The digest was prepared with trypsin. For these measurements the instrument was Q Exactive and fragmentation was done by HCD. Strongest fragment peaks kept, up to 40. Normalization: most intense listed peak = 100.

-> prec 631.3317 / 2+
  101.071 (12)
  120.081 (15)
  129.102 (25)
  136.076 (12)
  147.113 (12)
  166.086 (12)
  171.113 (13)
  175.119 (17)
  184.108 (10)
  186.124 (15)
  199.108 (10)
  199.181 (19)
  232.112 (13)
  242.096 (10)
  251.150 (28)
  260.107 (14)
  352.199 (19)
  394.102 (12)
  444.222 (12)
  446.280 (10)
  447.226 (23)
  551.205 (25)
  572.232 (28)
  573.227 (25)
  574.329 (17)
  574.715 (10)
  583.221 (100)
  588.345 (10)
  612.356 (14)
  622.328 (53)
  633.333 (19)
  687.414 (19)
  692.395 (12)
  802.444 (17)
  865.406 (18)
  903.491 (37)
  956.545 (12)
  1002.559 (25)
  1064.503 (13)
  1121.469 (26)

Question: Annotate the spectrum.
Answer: 175.119 y1; 574.329 y5; 687.414 y6; 802.444 y7; 903.491 y8; 1002.559 y9; 260.107 b2; 242.096 b2-18; 101.071 a1; 232.112 a2; 622.328 p-18^2

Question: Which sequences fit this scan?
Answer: QMVTDIQTAVR, 0.99

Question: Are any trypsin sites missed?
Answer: Zero.

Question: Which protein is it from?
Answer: Prosaposin (PSAP, P07602), residues 203 to 213.

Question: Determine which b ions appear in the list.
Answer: b2.

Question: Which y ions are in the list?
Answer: y1, y5, y6, y7, y8 and y9.